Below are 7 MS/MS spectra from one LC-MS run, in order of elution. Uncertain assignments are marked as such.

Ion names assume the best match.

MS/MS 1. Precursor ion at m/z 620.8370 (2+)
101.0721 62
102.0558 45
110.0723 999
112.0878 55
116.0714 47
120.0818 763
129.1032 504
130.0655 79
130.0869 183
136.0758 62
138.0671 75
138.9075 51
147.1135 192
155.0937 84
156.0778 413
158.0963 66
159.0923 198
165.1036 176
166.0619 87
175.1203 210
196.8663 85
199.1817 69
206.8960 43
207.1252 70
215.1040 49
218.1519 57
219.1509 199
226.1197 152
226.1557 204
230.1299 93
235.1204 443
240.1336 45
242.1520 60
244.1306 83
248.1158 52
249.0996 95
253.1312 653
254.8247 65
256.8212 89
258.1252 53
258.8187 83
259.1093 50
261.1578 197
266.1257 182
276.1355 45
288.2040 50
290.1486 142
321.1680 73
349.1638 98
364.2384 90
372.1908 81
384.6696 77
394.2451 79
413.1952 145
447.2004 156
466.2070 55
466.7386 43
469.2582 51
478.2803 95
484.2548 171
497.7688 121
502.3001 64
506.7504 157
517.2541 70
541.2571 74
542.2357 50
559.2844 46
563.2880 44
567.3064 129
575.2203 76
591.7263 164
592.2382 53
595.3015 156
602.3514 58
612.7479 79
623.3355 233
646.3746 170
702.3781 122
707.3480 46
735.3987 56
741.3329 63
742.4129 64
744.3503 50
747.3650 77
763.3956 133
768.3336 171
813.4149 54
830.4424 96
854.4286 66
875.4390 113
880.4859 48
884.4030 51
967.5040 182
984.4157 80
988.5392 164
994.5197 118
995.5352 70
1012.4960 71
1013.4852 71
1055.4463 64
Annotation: 110.07 -> H immonium, 120.08 -> F immonium, 138.07 -> y1-H2O, 156.08 -> y1, 219.15 -> a2, 235.12 -> y2-H2O, 253.13 -> y2, 349.16 -> GGPH internal, 394.25 -> PAPK internal, 469.26 -> y9++, 478.28 -> y4, 497.77 -> y10++, 567.31 -> a6, 595.30 -> b6, 646.37 -> y6, 735.40 -> a8, 763.40 -> b8, 880.49 -> y8, 988.54 -> b10, 994.52 -> y10
Interpretation: FVGGPHPAPKPH
Confidence: high, 99%
Modified residues: none
Intensity explained: 39%
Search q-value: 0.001
Protein match: Mitochondrial 37S ribosomal protein YMR31 (CAALFM_C502190CA, A0A1D8PND4)
Location: 16-27
Peptide ends: one end was not made by the enzyme

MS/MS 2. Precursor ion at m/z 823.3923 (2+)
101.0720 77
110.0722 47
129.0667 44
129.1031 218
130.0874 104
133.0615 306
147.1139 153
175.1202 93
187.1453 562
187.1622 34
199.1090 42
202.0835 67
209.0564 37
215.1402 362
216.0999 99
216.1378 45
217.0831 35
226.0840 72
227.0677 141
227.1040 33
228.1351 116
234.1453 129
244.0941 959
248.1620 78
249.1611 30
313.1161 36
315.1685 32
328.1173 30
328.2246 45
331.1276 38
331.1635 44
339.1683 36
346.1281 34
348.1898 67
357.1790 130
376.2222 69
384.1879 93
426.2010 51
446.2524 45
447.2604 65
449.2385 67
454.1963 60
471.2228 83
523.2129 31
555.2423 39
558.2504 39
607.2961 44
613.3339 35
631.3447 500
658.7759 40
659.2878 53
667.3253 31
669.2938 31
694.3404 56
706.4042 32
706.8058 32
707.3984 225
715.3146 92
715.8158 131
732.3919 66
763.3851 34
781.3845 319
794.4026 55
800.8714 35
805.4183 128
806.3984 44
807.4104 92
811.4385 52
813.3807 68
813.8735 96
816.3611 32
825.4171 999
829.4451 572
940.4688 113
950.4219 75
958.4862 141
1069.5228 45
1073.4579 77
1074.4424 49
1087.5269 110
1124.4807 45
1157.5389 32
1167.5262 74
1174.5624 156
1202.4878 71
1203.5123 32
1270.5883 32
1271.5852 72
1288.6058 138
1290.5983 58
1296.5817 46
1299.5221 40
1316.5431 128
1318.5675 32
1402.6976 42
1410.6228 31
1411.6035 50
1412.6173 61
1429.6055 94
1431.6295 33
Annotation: 101.07 -> Q immonium, 129.10 -> y1-H2O, 130.09 -> y1-NH3, 147.11 -> y1, 216.10 -> a2, 226.08 -> b2-H2O, 227.07 -> b2-NH3, 244.09 -> b2, 248.16 -> y2, 313.12 -> NSE-H2O internal, 315.17 -> LNS internal, 328.12 -> SEE-H2O internal, 331.13 -> NSE internal, 339.17 -> b3-H2O, 346.13 -> SEE internal, 357.18 -> b3, 376.22 -> y3, 384.19 -> PSAQ internal, 447.26 -> y4, 454.20 -> b4-NH3, 471.22 -> b4, 558.25 -> b5, 613.33 -> y6-H2O, 631.34 -> y6, 669.29 -> b6-H2O, 732.39 -> y7, 811.44 -> y8-H2O, 829.45 -> y8, 940.47 -> y9-H2O, 958.49 -> y9, 1069.52 -> y10-H2O, 1087.53 -> y10, 1157.54 -> y11-NH3, 1174.56 -> y11, 1270.59 -> y12-H2O, 1271.59 -> y12-NH3, 1288.61 -> y12
Interpretation: DQLNSEEPTPSAQTK at M+1
Confidence: high, 99%
Modified residues: none
Intensity explained: 44%
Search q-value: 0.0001
Protein match: Mitochondrial fission 1 protein (FIS1, Q5AFF7)
Location: 27-41

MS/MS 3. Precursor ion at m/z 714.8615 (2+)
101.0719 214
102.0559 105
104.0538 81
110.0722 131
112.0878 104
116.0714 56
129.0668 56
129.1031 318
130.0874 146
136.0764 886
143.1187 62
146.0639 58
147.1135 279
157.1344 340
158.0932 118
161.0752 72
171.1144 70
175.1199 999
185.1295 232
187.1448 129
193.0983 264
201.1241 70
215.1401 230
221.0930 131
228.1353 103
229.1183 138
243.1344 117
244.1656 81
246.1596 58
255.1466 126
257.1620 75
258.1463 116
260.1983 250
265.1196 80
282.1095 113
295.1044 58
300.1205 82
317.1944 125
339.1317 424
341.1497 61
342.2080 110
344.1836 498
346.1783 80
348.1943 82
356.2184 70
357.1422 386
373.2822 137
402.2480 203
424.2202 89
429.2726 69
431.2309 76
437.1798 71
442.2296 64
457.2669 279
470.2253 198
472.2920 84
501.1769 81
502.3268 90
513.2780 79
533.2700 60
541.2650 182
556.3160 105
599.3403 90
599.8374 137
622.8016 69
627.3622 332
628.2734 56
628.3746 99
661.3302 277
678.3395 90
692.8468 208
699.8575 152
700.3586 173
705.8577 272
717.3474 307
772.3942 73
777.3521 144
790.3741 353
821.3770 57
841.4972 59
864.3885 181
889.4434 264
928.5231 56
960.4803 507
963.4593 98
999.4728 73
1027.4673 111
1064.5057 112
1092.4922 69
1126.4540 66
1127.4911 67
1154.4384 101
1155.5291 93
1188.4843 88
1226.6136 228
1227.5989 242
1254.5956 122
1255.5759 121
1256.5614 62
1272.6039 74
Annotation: 101.07 -> Q immonium, 112.09 -> R-NH3 immonium, 136.08 -> Y immonium, 157.13 -> a2, 158.09 -> y1-NH3, 175.12 -> y1, 185.13 -> b2, 257.16 -> y2-NH3, 348.19 -> b3, 402.25 -> y3, 431.23 -> b4-H2O, 541.27 -> y10++, 622.80 -> y11++, 705.86 -> precursor-H2O++, 777.35 -> y7-NH3, 864.39 -> y8-NH3, 963.46 -> y9-NH3, 1027.47 -> b10, 1064.51 -> y10-NH3, 1155.53 -> b11, 1226.61 -> a12, 1254.60 -> b12
Interpretation: ALYTVSPGSEQVR with a sodium ion in place of a proton (+21.982 Da); the site is not settled
Confidence: very low, 35%

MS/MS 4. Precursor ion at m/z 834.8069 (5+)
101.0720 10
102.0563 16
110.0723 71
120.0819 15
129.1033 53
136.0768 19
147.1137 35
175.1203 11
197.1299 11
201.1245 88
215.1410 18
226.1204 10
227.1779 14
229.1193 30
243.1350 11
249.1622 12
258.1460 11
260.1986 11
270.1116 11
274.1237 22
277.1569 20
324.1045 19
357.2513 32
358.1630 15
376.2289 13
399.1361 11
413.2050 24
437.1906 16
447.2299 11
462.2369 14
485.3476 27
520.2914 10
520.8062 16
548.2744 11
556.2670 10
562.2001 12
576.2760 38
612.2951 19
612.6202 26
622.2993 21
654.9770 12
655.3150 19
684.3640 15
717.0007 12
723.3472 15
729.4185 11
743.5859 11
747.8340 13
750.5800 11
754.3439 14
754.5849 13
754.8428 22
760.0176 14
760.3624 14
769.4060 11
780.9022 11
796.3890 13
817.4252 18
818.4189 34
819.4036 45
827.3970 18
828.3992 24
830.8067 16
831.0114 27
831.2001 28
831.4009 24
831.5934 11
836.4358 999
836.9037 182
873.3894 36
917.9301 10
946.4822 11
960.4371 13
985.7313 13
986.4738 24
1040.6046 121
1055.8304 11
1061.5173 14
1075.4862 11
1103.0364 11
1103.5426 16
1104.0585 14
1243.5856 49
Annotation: 101.07 -> Q immonium, 102.06 -> E immonium, 110.07 -> H immonium, 129.10 -> y1-H2O, 147.11 -> y1, 201.12 -> a2, 229.12 -> b2, 260.20 -> y2, 357.25 -> y3, 358.16 -> b3, 485.35 -> y4, 520.81 -> y9++, 556.27 -> PTLED internal, 612.30 -> b15+++, 654.98 -> b16+++, 655.32 -> b16+++ isotope, 684.36 -> PTLEDK internal, 717.00 -> b18+++, 729.42 -> y6, 796.39 -> b13++, 830.81 -> precursor-NH3^5, 831.01 -> precursor-NH3^5 isotope, 873.39 -> b7, 917.93 -> b15++, 986.47 -> b8, 1040.60 -> y9, 1075.49 -> b27+++
Interpretation: DLEEKEEIPKNEHNEQGEQNENNEHIPTLEDKPLK at M+3
Confidence: very low, 30%
Alternatives: DLEEKEEIPKNEHNEQGEQN(deam)ENNEHIPTLEDKPLK at M+2 (very low, 20%); DLEEKEEIPKNEHNEQGEQNENN(deam)EHIPTLEDKPLK at M+2 (very low, 20%); DLEEKEEIPKNEHNEQGEQNEN(deam)NEHIPTLEDKPLK at M+2 (very low, 15%)
Deamidation and a 13C precursor both add about 1 Da.
Protein match: Hexose transporter (HGT6, Q5AD47)
Location: 11-45

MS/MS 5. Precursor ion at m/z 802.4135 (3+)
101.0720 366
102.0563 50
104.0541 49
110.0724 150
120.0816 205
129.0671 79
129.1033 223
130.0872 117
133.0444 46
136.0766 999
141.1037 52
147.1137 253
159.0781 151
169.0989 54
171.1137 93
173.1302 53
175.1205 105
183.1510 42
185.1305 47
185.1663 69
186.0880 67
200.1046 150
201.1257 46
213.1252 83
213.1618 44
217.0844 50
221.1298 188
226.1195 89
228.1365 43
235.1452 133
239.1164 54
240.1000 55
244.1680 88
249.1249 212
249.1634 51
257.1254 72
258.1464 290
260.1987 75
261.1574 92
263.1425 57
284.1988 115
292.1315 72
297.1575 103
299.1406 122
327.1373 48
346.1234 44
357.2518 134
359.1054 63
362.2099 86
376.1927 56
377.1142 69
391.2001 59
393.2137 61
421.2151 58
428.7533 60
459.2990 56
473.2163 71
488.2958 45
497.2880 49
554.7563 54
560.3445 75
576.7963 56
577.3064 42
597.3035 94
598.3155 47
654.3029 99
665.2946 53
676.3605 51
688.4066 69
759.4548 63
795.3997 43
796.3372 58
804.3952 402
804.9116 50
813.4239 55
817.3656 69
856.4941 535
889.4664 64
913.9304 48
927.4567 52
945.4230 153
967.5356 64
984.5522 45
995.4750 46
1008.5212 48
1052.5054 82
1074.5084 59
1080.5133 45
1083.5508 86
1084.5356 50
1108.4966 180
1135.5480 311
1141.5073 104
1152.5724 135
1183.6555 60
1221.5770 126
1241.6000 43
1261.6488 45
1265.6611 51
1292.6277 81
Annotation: 101.07 -> Q immonium, 104.05 -> M immonium, 110.07 -> H immonium, 129.10 -> y1-H2O, 130.09 -> y1-NH3, 136.08 -> Y immonium, 147.11 -> y1, 260.20 -> y2, 297.16 -> QPA internal, 428.75 -> y8++, 459.30 -> y4, 473.22 -> b9++, 554.76 -> b10++, 560.34 -> y5, 597.30 -> PAQTAQ internal, 654.30 -> b7, 688.41 -> y6, 759.45 -> y7, 817.37 -> b8, 856.49 -> y8, 913.93 -> b17-H2O++, 945.42 -> b9, 967.54 -> y9-NH3, 984.55 -> y9, 1108.50 -> b10, 1183.66 -> y11, 1221.58 -> b11, 1292.63 -> b12
Interpretation: GGMTHGLYQYLAQQPAQTAQIK at M+1
Confidence: high, 99%
Modified residues: none
Intensity explained: 42%
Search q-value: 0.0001
Protein match: ferric-chelate reductase (NADPH) (FRE10, Q59PA1)
Location: 493-514

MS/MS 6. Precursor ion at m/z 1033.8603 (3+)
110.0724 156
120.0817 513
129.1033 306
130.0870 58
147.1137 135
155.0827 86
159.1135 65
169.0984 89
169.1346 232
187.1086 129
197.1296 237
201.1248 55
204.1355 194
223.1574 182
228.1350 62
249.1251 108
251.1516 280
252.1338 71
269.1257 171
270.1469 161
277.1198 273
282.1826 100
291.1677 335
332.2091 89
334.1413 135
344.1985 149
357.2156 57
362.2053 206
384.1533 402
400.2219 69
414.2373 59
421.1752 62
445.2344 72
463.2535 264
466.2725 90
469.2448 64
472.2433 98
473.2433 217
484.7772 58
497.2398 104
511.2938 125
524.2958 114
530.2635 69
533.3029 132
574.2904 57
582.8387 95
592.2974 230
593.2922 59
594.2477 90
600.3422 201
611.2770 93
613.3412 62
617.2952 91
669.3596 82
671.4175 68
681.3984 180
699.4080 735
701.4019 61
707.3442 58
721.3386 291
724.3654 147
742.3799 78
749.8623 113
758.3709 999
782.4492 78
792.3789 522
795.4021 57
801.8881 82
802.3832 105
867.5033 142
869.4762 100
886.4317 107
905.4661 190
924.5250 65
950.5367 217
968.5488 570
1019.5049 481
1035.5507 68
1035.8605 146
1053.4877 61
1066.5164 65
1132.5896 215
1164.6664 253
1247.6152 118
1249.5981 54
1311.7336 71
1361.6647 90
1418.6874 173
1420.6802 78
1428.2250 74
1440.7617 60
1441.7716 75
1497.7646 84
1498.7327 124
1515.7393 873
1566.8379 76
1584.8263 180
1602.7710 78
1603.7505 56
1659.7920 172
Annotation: 120.08 -> F immonium, 129.10 -> y1-H2O, 130.09 -> y1-NH3, 147.11 -> y1, 155.08 -> PG internal, 159.11 -> a2, 169.10 -> b2-H2O, 169.13 -> VP-CO internal, 187.11 -> b2, 197.13 -> VP internal, 201.12 -> SI internal, 204.14 -> y2, 228.14 -> IN internal, 249.13 -> FE-CO internal, 252.13 -> PAT-H2O internal, 269.13 -> PGN internal, 270.15 -> PAT internal, 277.12 -> FE internal, 282.18 -> b3-H2O, 291.17 -> y3, 334.14 -> FEG internal, 344.20 -> y4-H2O, 357.22 -> b4, 362.21 -> y4, 384.15 -> PGND internal, 400.22 -> GDKV internal, 414.24 -> IGDK internal, 421.18 -> FEGS internal, 463.25 -> y5, 466.27 -> PATPV internal, 472.24 -> b5, 473.24 -> PVFE internal, 484.78 -> b10++, 497.24 -> PGNDI internal, 524.30 -> b11-H2O++, 530.26 -> PVFEG internal, 533.30 -> b11++, 574.29 -> y6-H2O, 582.84 -> b12++, 592.30 -> y6, 600.34 -> b6, 613.34 -> PATPVF internal, 617.30 -> PVFEGS internal, 671.42 -> a7, 681.40 -> b7-H2O, 699.41 -> b7, 721.34 -> y7, 749.86 -> y15-NH3++, 758.37 -> y15++, 792.38 -> y8, 801.89 -> y16++, 802.38 -> y16++ isotope, 867.50 -> b9, 905.47 -> y9, 950.54 -> b10-H2O, 968.55 -> b10, 1019.50 -> y10, 1066.52 -> y21++, 1132.59 -> y11, 1164.67 -> b12, 1247.62 -> y12, 1311.73 -> b13, 1361.66 -> y13, 1418.69 -> y14, 1515.74 -> y15, 1566.84 -> b16-H2O, 1584.83 -> b16, 1602.77 -> y16, 1659.79 -> y17
Interpretation: VSIGDKVPATPVFEGSPGNDINLAEETASGK
Confidence: high, 99%
Modified residues: none
Intensity explained: 82%
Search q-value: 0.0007
Protein match: Trp99p (TRP99, A0A1D8PDN3)
Location: 25-55
Peptide ends: one end was not made by the enzyme

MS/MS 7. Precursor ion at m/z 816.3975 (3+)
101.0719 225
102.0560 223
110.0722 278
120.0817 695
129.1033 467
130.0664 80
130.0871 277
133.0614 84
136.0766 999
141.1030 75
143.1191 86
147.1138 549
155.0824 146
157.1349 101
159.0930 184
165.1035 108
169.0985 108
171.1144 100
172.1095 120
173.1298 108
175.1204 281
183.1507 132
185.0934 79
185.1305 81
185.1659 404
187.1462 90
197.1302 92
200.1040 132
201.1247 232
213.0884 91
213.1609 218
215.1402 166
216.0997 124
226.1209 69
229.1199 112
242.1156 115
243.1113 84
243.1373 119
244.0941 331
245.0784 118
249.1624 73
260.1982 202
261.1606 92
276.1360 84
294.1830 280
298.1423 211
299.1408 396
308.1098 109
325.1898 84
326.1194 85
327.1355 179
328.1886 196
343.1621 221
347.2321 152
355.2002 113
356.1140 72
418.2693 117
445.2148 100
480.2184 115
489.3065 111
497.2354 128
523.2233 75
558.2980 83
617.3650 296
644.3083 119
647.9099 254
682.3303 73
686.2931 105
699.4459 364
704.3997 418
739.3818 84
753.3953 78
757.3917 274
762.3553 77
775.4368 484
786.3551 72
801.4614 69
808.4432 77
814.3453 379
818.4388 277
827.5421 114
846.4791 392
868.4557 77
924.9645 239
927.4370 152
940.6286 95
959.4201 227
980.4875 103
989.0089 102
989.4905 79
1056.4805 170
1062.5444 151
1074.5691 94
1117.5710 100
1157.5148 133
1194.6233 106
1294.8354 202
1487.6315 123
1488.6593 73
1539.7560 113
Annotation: 101.07 -> a1, 102.06 -> E immonium, 120.08 -> F immonium, 129.10 -> y1-H2O, 130.09 -> y1-NH3, 147.11 -> y1, 172.11 -> a2, 200.10 -> b2, 201.12 -> y4-NH3++, 216.10 -> ASG internal, 260.20 -> y2, 298.14 -> PAE internal, 347.23 -> y3, 418.27 -> y4, 445.21 -> PAEF internal, 480.22 -> b5-NH3, 489.31 -> y5, 497.24 -> b5, 558.30 -> PAEFL internal, 617.37 -> y7, 644.31 -> b6, 704.40 -> y8, 739.38 -> b7-H2O, 757.39 -> b7, 775.44 -> y9, 846.48 -> y10, 1487.63 -> b13
Interpretation: QAPAEFLNQDEEDLAASGAAASLK at M+1
Confidence: medium, 70%
Alternatives: QAPAEFLN(deam)QDEEDLAASGAAASLK (very low, 20%); QAPAEFLNQ(deam)DEEDLAASGAAASLK (very low, 5%)
Deamidation and a 13C precursor both add about 1 Da.
Protein match: Eisosome protein 1 (EIS1, A0A1D8PJ10)
Location: 197-220

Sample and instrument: The specimen is from Candida albicans. Conditions of this sample: material: isolated mitochondria; extract: FASP trypsin digest. enzyme=trypsin. How were the spectra acquired? On LTQ Orbitrap Elite, using HCD.